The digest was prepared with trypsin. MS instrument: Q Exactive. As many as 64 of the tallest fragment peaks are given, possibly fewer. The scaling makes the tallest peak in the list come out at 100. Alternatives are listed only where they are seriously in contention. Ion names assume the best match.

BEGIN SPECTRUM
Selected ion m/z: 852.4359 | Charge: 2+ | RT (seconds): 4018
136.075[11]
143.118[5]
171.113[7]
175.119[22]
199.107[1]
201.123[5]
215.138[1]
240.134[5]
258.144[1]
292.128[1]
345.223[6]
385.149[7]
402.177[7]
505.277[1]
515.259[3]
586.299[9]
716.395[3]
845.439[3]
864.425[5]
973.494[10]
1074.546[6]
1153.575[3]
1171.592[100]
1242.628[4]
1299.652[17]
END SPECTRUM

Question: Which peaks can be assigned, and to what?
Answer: 175.119 is y1; 716.395 is y6; 845.439 is y7; 973.494 is y9; 1074.546 is y10; 1171.592 is y11; 586.299 is y11²⁺; 1242.628 is y12; 1299.652 is y13; 171.113 is b2; 258.144 is b3; 1153.575 is y11-H2O; 240.134 is b3-H2O; 515.259 is b6-H2O; 143.118 is a2; 199.107 is PT internal; 201.123 is LS internal; 292.128 is SFG internal

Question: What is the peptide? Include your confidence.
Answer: GLSFGAPTGAEVELAER [very strong]

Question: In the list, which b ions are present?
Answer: b2 and b3.

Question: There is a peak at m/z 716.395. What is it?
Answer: m/z: 716.395 | Ion: y6 | Description: the last 6 residues (VELAER), charge 1+

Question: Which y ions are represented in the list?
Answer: y1, y6, y7, y9, y10, y11, y12 and y13.

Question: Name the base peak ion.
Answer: m/z 1171.592 is y11: the last 11 residues (PTGAEVELAER), charge 1+.